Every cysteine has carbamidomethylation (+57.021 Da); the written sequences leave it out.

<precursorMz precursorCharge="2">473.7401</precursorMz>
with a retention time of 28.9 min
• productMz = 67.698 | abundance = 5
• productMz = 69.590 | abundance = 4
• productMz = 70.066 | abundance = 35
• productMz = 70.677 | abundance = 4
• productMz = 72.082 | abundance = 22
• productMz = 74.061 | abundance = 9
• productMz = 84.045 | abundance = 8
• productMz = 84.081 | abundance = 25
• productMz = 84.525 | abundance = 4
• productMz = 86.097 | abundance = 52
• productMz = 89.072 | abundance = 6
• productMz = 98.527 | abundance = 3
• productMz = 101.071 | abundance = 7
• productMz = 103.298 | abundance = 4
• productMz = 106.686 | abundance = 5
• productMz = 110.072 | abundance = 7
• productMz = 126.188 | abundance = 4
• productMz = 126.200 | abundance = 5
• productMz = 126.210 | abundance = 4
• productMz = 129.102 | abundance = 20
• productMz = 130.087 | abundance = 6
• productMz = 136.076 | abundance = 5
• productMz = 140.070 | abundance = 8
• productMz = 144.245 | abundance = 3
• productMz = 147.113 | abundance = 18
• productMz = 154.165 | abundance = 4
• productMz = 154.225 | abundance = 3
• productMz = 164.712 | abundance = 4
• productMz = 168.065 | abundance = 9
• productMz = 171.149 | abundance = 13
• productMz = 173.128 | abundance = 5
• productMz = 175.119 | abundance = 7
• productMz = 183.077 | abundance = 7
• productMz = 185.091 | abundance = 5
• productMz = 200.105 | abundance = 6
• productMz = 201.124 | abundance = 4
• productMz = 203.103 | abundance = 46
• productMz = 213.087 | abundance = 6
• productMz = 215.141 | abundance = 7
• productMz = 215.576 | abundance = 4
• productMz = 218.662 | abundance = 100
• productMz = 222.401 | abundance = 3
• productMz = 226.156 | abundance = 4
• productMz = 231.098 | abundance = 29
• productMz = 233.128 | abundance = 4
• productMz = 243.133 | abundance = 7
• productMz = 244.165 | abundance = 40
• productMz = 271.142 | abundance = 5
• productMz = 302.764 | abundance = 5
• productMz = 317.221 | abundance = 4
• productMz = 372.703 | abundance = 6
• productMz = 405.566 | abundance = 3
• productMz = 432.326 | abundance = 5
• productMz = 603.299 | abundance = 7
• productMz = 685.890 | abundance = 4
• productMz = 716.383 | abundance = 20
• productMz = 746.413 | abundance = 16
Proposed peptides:
1) TELETEPK [probable, 95%]
Modifications: none
Backbone bonds with an ion: 4 of 7
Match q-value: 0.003
Protein: Ubiquitin-like modifier-activating enzyme 5 (Uba5, Q9VYY3)
Stretches of unproven order: T1-E2, E4-E6
What each peak is: 70.066 [immonium P], 74.061 [a1+], 84.045 [immonium E-H2O], 84.081 [immonium K-NH3], 86.097 [immonium L/I], 129.102 [y1-H2O+], 130.087 [y1-NH3+], 147.113 [y1+], 203.103 [a2+], 213.087 [b2-H2O+], 215.141 [int(EL-CO)], 226.156 [y2-H2O+], 231.098 [b2+], 243.133 [int(EL)], 244.165 [y2+], 603.299 [y5+], 716.383 [y6+]

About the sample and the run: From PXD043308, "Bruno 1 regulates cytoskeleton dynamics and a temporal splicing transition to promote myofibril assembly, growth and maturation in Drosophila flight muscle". The analysed material came from Drosophila melanogaster. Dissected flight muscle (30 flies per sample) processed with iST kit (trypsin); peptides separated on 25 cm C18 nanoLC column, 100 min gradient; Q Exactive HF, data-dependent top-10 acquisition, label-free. Sample details: material: flight muscle. The proteins were cleaved with trypsin. Tandem mass spectra were obtained on Q Exactive HF by means of HCD fragmentation.